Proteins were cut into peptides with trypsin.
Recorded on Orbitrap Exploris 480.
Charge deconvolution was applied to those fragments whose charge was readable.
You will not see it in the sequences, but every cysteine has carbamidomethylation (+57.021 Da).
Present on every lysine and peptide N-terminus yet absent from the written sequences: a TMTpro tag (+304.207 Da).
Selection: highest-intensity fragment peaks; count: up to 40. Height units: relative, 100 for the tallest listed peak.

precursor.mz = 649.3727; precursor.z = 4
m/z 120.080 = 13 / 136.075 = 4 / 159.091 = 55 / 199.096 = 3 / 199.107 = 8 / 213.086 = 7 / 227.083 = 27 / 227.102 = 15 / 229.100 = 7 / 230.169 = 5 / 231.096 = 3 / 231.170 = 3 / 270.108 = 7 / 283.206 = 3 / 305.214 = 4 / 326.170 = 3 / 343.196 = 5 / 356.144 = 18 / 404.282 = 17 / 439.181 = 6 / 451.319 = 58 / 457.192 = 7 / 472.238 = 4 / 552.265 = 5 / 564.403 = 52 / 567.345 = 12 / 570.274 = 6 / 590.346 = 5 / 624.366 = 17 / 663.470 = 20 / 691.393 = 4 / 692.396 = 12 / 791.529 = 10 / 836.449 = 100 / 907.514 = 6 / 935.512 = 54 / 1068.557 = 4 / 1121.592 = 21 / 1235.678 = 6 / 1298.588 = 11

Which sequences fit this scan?
VYGPDVWLPEETLQVLK (confidence 99%)

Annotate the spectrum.
136.075 Y immonium, 159.091 W immonium, 199.107 internal PE-28, 213.086 internal PD, 227.102 internal PE, 231.096 internal ET, 270.108 internal GPD, 305.214 tag ion, 343.196 internal TLQ, 356.144 internal PEE, 404.282 b1, 451.319 y1, 457.192 internal PEET, 472.238 internal ETLQ, 564.403 y2, 567.345 b2, 570.274 internal PEETL, 624.366 b3, 663.470 y3, 791.529 y4, 836.449 b5, 907.514 a6, 935.512 b6, 1121.592 b7